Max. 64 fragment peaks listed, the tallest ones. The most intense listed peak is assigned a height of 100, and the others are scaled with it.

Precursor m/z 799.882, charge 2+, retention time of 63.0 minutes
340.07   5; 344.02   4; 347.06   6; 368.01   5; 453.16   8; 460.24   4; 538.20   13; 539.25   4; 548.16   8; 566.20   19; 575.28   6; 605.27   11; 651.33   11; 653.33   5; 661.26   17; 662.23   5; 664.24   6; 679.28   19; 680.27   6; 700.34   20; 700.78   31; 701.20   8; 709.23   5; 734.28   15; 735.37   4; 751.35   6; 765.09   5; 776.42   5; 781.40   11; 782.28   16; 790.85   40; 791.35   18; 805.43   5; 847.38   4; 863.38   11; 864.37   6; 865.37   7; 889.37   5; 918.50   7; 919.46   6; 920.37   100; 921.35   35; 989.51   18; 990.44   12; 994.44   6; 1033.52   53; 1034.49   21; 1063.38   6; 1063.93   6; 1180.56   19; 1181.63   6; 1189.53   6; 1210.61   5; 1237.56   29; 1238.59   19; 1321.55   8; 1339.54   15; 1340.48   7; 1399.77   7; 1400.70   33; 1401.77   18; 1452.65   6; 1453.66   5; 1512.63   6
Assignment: PTYGFLGEESEEIK (99%)
Monoisotopic mass: 1597.7512 Da; Intensity explained: 75%; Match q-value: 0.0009; Stretches of unproven order: S10-E11
What each peak is:
m/z 344.02: b(3)-H2O
m/z 538.20: a(5)
m/z 548.16: b(5)-H2O
m/z 566.20: b(5)
m/z 605.27: y(5)
m/z 651.33: a(6)
m/z 661.26: b(6)-H2O
m/z 662.23: b(6)-H2O isotope
m/z 679.28: b(6)
m/z 680.27: b(6) isotope
m/z 700.78: y(12)(2+)
m/z 734.28: y(6)
m/z 735.37: y(6) isotope
m/z 751.35: y(13)(2+)
m/z 790.85: prec-H2O(2+)
m/z 847.38: b(8)-H2O
m/z 863.38: y(7)
m/z 864.37: y(7) isotope
m/z 865.37: b(8)
m/z 920.37: y(8)
m/z 921.35: y(8) isotope
m/z 994.44: b(9)
m/z 1033.52: y(9)
m/z 1034.49: y(9) isotope
m/z 1063.38: b(10)-H2O
m/z 1180.56: y(10)
m/z 1181.63: y(10) isotope
m/z 1210.61: b(11)
m/z 1237.56: y(11)
m/z 1238.59: y(11) isotope
m/z 1321.55: b(12)-H2O
m/z 1339.54: b(12)
m/z 1340.48: b(12) isotope
m/z 1400.70: y(12)
m/z 1401.77: y(12) isotope
m/z 1452.65: b(13)
m/z 1453.66: b(13) isotope

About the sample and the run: Origin (species): Rhizobium cf. leguminosarum. Sample conditions: material: whole cell lysate; treatment: sulfoquinovose. Digestion: trypsin. Fragmentation: CID; instrument: LTQ Orbitrap Elite. MS2 resolution: low (0.5 m/z tolerance).